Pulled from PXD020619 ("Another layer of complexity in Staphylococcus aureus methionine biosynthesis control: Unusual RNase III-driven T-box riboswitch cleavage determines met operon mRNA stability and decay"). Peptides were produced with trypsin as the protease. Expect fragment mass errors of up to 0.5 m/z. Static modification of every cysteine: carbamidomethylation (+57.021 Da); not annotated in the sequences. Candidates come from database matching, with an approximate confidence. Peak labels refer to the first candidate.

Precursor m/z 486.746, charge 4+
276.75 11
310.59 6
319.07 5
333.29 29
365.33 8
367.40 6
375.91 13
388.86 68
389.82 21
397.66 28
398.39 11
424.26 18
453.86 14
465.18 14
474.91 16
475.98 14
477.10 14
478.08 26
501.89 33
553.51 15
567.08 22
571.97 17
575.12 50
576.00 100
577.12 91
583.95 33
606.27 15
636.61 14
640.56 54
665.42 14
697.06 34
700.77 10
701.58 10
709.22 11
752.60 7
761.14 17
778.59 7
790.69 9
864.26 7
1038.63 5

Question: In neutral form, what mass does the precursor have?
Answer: Multiplying (m/z − 1.00728) by 4 gives a neutral mass of 1942.955 Da.

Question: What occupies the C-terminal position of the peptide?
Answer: Lysine, symbol K.

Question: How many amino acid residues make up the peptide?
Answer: A total of 16 residues.

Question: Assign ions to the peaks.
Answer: y3 = 365.33; y6²⁺ = 397.66; y8 = 1038.63; y9²⁺ = 583.95; y11²⁺ = 697.06; y11³⁺ = 465.18; y12²⁺ = 761.14; y13³⁺ = 553.51; b4 = 424.26; b5²⁺ = 276.75; b7 = 778.59; b8²⁺ = 453.86; b10²⁺ = 576.00; b12²⁺ = 709.22; b13²⁺ = 790.69; b14²⁺ = 864.26; b10-H2O²⁺ = 567.08; b6²⁺ or y5²⁺ = 333.29; y10²⁺ or b11²⁺ = 640.56; y5 or b6 = 665.42

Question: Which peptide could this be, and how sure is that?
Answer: SKAHQLIQEDEHYFAK - confident

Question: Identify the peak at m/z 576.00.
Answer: m/z: 576.00 | Ion: b10²⁺ | Description: the first 10 residues (SKAHQLIQED), charge 2+

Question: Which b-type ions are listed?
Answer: b4, b5, b7, b8, b10, b12, b13 and b14.

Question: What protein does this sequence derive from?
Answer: (S)-3-amino-2-methylpropionate transaminase (NWMN_2501, A0A0H3KF96), residues 14 to 29.

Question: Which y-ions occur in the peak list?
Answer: y3, y6, y8, y9, y11, y12 and y13.